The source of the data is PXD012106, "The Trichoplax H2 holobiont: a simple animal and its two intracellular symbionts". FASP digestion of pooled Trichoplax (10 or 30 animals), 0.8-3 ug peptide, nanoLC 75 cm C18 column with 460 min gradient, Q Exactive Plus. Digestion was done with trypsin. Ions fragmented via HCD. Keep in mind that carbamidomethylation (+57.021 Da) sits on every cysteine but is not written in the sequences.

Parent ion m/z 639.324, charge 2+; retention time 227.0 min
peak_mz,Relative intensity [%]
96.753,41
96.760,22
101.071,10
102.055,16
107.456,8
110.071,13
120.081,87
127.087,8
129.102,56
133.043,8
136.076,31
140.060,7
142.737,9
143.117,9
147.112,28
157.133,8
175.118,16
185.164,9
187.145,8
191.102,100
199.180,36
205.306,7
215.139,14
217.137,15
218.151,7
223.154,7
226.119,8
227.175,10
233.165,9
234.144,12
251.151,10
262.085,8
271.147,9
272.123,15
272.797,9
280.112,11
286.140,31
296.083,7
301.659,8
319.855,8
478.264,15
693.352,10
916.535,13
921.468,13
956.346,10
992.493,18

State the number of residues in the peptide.
Residues: 12.

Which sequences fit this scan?
1. DGLADLSQPFSK | very high, 99%

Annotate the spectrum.
- y1 +K, 147.112
- y2 +S, 234.144
- y4 +PF, 478.264
- y6 +SQ, 693.352
- y8 +DL, 921.468
- y9 +A, 992.493
- b3 +DGL, 286.140
- y1-18, 129.102
- imm Q, 101.071
- imm F, 120.081

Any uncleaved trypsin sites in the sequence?
Zero missed sites.

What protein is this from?
adenylate cyclase (TRIADDRAFT_31746, B3S9N0, Trichoplax adhaerens), residues 652 to 663.